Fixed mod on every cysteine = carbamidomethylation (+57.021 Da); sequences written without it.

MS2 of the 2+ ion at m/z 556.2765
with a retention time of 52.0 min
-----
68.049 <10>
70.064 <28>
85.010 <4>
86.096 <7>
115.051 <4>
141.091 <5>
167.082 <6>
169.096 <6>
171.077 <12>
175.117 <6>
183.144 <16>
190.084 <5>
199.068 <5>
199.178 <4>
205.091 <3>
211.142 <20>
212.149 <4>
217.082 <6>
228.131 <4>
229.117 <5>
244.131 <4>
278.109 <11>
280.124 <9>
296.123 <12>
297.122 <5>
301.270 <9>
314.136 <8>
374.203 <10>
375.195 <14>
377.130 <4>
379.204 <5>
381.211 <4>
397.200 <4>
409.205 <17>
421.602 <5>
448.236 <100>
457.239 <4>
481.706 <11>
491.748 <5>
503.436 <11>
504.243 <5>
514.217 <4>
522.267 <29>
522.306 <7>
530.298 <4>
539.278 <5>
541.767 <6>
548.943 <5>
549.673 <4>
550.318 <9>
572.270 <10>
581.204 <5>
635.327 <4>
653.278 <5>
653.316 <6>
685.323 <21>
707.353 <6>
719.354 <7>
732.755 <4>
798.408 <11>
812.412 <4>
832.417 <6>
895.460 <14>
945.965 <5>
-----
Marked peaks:
70.064 → immonium P
86.096 → immonium L/I
175.117 → y1
199.068 → b2-H2O
211.142 → internal PL
217.082 → b2
296.123 → b3-H2O
314.136 → b3
374.203 → internal PLY
375.195 → y3
409.205 → b4-H2O
448.236 → y7²⁺
491.748 → y8²⁺
522.267 → y4
572.270 → b5-H2O
685.323 → y5
798.408 → y6
895.460 → y7
Top candidate: ESPLYFAER [0.99]
PTMs: none; Calculated monoisotopic mass: 1110.5346 Da; Precursor error: +3.5 ppm; Share of listed intensity explained: 54%; Cleavages seen: 7 of 8; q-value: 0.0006; Protein: Tryptophan synthase (L484_017799, W9RBZ6); Location: 128-136

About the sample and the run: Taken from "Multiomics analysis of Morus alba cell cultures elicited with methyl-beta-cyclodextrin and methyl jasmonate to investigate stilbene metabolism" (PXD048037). The analysed material came from Morus alba. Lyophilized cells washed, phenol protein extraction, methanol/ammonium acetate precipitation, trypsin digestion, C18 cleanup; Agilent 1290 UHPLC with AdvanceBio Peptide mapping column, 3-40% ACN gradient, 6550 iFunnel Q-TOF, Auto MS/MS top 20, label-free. Sample details: material: suspension culture cells; extract: total protein, phenol extraction, tryptic digest. Proteins were subjected to digestion with trypsin. The fragmentation method was CID, and the measurements were made on 6550 iFunnel Q-TOF LC/MS.